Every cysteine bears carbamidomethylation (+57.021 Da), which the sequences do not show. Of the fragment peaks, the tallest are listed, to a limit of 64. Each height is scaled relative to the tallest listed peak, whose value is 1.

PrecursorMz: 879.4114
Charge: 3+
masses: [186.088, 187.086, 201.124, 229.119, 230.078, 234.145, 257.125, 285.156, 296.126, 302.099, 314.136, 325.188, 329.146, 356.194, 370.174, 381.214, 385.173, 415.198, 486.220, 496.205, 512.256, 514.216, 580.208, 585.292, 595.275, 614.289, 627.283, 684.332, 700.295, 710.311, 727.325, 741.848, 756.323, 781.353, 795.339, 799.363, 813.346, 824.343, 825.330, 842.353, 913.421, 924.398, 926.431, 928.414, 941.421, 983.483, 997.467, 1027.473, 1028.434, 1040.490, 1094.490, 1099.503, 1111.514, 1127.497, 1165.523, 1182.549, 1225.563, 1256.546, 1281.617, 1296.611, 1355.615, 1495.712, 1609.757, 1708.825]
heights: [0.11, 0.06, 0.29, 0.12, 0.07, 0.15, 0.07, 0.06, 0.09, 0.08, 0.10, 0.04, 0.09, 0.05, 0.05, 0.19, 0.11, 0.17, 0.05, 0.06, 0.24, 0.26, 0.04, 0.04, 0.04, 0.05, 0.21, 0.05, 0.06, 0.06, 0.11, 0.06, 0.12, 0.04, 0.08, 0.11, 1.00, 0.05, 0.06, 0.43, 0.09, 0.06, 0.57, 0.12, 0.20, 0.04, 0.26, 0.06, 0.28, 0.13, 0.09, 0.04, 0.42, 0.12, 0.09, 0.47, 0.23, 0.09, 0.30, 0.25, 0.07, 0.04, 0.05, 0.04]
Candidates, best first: {"DIWPSEAEVNDVVANAIGEDMFSK": "99%"}
Modified residues: none | Molecular formula: C115H174N28O41S | Theoretical neutral mass: 2635.2112 Da | Mass error: +0.4 ppm | Matched intensity: 71% | Cleavages seen: 18 of 23 | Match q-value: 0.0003 | Protein: Aconitate hydratase (acnA, A0ABY3YWV9) | Organism: Streptomyces rimosus | Residues the ladder does not order: D1-I2, S5-A7, D20-M21, S23-K24
Interpreted peaks: 234.145 = y2 | 381.214 = y3 | 627.283 = y5 | 756.323 = y6 | 813.346 = y7 | 926.431 = y8 | 997.467 = y9 | 1111.514 = y10 | 1182.549 = y11 | 1281.617 = y12 | 1495.712 = y14 | 1609.757 = y15 | 1708.825 = y16 | 229.119 = b2 | 415.198 = b3 | 512.256 = b4 | 799.363 = b7 | 928.414 = b8 | 1027.473 = b9 | 1256.546 = b11 | 1355.615 = b12 | 795.339 = y7-H2O | 1094.490 = y10-NH3 | 1165.523 = y11-NH3 | 710.311 = b6-H2O | 781.353 = b7-H2O | 201.124 = a2 | 186.088 = internal AN | 230.078 = internal ND | 257.125 = internal ANA | 285.156 = internal VAN | 296.126 = internal PSE-H2O | 302.099 = internal GED | 314.136 = internal PSE | 329.146 = internal VND | 356.194 = internal VANA | 385.173 = internal PSEA | 514.216 = internal PSEAE

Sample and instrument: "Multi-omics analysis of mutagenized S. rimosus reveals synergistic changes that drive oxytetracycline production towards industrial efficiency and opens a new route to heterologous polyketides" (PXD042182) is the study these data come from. Material from Streptomyces rimosus subsp. rimosus was analysed. Conditions of this sample: material: cells. Proteins were cut into peptides with trypsin. Data were collected on Q Exactive HF. Charge deconvolution was applied to those fragments whose charge was readable.